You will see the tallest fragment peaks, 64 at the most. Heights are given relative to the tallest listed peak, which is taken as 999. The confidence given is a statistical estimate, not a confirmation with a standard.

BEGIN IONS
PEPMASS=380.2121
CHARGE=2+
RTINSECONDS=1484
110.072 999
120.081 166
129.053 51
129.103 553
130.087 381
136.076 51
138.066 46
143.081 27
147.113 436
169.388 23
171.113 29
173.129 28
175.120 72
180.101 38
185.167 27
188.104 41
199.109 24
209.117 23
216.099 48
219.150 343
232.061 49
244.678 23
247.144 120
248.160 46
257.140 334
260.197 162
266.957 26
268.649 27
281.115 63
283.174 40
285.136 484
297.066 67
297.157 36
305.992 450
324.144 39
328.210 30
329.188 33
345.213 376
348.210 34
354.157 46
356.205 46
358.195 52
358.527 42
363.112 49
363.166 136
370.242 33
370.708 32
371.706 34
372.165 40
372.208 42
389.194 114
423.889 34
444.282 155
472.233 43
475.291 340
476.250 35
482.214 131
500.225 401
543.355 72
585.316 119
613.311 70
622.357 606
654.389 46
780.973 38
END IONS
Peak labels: 110.072 (immonium H); 120.081 (immonium F); 129.103 (y1-H2O); 130.087 (y1-NH3); 147.113 (y1); 188.104 (int SQ-CO); 216.099 (int SQ); 257.140 (a2); 260.197 (y2); 285.136 (b2); 354.157 (b3-H2O); 363.166 (int FSQ); 372.165 (b3); 472.233 (a4); 475.291 (y4); 476.250 (int FSQL); 482.214 (b4-H2O); 500.225 (b4); 585.316 (a5); 613.311 (b5); 622.357 (y5)
What it could be:
1. HFSQLK | 95%
PTMs: none; Chemical formula: C35H54N10O9; Mass error: +2.8 ppm; Precursor neutral mass: 758.410 Da; Stretches of unproven order: none

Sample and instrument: The sample is from Homo sapiens. The peptides come from proteins digested with trypsin. Fragmented using HCD.